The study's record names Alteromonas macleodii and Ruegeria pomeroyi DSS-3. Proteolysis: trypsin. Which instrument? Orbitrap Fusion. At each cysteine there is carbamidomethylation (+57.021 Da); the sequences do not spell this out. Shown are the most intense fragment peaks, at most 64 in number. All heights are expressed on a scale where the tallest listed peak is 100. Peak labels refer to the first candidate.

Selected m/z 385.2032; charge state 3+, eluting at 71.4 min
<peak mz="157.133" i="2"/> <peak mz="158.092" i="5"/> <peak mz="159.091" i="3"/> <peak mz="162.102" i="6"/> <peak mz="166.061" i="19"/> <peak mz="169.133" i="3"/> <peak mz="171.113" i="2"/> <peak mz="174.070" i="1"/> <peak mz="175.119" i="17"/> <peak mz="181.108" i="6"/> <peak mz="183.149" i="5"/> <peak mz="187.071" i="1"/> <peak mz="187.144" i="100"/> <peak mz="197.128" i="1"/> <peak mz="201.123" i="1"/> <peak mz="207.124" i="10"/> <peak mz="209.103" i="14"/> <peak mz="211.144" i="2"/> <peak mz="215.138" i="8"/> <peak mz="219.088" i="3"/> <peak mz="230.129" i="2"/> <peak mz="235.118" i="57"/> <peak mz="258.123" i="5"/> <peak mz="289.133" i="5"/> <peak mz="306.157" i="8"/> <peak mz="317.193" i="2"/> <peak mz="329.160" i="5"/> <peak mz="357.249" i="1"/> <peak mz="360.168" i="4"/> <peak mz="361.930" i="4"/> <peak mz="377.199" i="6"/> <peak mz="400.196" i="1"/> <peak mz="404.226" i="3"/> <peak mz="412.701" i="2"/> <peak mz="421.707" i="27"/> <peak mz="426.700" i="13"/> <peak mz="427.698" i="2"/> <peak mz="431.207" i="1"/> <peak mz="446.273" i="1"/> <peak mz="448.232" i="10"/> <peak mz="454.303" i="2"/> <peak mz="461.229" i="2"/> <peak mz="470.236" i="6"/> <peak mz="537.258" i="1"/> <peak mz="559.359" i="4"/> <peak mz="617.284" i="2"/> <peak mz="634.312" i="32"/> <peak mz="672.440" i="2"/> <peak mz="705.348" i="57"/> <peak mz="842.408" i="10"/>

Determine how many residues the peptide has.
A total of 10 residues.

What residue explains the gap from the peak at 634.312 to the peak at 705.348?
It works out to 71.036, which fits alanine (A) (residue mass 71.037).

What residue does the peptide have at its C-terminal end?
Arginine, i.e. R.

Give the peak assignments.
175.119 → y(1)+
306.157 → y(2)+
377.199 → y(3)+
448.232 → y(4)+
634.312 → y(5)+
705.348 → y(6)+
842.408 → y(7)+
421.707 → y(7)++
470.236 → y(8)++
215.138 → b(2)+
158.092 → y(1)-NH3+
289.133 → y(2)-NH3+
360.168 → y(3)-NH3+
431.207 → y(4)-NH3+
617.284 → y(5)-NH3+
197.128 → b(2)-H2O+
187.144 → a(2)+
181.108 → HA-CO internal
183.149 → LP-CO internal
207.124 → PH-CO internal
209.103 → HA internal
211.144 → LP internal
230.129 → AW-CO internal
235.118 → PH internal
258.123 → AW internal
329.160 → AWA internal
400.196 → AWAA internal
159.091 → imm W

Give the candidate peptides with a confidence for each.
TLPHAWAAMR
Chance of being right: 99%

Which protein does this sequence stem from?
Antifreeze glycopeptide polyprotein (SPO1633, Q5LSY1, Ruegeria pomeroyi), residues 339 to 348.

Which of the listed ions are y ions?
y1, y2, y3, y4, y5, y6, y7 and y8.

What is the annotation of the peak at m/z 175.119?
The annotation at m/z 175.119 is y(1)+, which stands for the last residue (R), charge 1+.